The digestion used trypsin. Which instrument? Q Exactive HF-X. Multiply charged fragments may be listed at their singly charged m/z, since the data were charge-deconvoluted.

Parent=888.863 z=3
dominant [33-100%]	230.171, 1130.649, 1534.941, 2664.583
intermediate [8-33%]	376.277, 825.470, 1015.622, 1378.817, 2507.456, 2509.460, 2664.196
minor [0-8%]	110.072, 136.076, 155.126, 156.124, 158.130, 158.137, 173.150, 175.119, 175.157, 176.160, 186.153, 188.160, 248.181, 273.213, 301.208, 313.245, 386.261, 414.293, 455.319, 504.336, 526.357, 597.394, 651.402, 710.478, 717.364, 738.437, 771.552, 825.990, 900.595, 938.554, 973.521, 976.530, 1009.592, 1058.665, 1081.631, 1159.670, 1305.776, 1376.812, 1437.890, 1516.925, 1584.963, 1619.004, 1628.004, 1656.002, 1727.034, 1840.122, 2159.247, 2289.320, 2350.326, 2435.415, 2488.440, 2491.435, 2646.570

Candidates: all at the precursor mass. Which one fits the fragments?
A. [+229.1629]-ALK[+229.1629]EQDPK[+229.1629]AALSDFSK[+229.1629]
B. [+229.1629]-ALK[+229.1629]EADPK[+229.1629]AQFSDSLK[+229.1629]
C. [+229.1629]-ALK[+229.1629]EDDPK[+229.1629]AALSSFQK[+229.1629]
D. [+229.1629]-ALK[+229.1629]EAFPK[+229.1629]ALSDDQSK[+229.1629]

The answer is C, [+229.1629]-ALK[+229.1629]EDDPK[+229.1629]AALSSFQK[+229.1629]. How many b and y ions does each candidate match? 6 for A, 6 for B, 20 for C and 6 for D.

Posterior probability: 0.99
Assigned peaks:
- 230.171: intact tag
- 273.213: a1
- 301.208: b1
- 376.277: y1
- 414.293: b2
- 455.319: int(PK[+229.1629])
- 504.336: y2
- 526.357: int(PK[+229.1629]A)
- 597.394: int(PK[+229.1629]AA)
- 651.402: y3
- 710.478: int(PK[+229.1629]AAL)
- 717.364: int(K[+229.1629]EDD)
- 738.437: y4
- 771.552: b3
- 825.470: y5
- 900.595: b4
- 938.554: y6
- 1009.592: y7
- 1015.622: b5
- 1130.649: b6
- 1437.890: y9
- 1516.925: y10-H2O
- 1534.941: y10
- 1584.963: b8
- 1628.004: a9
- 1656.002: b9
- 1727.034: b10
- 1840.122: b11
- 2289.320: b15
- 2664.583: prec